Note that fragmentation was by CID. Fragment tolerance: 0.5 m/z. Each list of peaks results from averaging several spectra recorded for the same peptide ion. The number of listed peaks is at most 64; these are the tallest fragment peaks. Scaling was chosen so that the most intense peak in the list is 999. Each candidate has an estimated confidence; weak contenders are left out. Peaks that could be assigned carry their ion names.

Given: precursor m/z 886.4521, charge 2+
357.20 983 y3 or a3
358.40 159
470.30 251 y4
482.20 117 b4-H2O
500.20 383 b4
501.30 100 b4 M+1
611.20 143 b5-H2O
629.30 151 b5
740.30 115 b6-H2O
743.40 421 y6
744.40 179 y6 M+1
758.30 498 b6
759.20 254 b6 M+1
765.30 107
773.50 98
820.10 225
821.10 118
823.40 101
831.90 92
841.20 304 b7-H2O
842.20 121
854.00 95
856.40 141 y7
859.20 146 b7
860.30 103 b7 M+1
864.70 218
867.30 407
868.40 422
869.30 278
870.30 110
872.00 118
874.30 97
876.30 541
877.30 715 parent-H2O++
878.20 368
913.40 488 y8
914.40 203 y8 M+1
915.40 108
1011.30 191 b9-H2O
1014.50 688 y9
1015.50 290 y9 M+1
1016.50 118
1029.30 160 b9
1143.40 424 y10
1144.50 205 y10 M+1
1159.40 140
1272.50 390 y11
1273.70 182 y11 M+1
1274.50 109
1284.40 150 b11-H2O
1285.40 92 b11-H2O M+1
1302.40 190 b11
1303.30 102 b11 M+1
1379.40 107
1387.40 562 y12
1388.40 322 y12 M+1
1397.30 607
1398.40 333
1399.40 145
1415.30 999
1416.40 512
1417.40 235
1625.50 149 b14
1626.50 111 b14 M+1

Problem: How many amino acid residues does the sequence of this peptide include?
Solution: It contains 15 residues.

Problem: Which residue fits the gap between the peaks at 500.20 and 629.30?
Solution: The distance between the peaks is 129.10, which fits the residue mass of glutamate (E), 129.04.

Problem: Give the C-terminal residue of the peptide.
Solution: K (lysine).

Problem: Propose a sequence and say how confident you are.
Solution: C(+39.99)IKDEETGLC(+57.02)LLPLK
Confidence in the match: confident

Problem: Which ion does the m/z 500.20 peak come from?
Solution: Peak m/z 500.20 -> b4: the first 4 residues (CIKD), charge 1+.

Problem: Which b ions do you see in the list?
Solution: b4, b5, b6, b7, b9, b11 and b14.

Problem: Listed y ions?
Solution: y4, y6, y7, y8, y9, y10, y11 and y12.